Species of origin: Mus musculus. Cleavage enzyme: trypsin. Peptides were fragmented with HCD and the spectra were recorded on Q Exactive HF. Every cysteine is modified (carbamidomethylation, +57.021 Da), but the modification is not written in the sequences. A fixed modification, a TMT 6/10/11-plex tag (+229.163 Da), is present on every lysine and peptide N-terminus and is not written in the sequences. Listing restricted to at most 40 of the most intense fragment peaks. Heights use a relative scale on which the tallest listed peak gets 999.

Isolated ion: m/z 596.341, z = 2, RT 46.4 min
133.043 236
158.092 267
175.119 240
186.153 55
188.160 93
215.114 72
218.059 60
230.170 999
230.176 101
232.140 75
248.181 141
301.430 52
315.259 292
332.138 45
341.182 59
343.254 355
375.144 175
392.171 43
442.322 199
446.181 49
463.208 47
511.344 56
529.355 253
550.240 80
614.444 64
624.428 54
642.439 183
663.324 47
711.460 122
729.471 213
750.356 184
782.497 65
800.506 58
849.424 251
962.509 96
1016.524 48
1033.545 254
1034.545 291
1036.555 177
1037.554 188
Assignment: LVSLSACGR, high
Elemental formula: C47[13C]4H91N14[15N]O15S | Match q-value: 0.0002
Explained peaks:
133.043: imm(C(cam))
158.092: y1-NH3
175.119: y1
215.114: y2-NH3
218.059: internal CG
230.170: tag ion
232.140: y2
315.259: a1
343.254: b1
375.144: y3-NH3
392.171: y3
442.322: b2
446.181: y4-NH3
463.208: y4
511.344: b3-H2O
529.355: b3
550.240: y5
614.444: a4
624.428: b4-H2O
642.439: b4
663.324: y6
711.460: b5-H2O
729.471: b5
750.356: y7
782.497: b6-H2O
800.506: b6
849.424: y8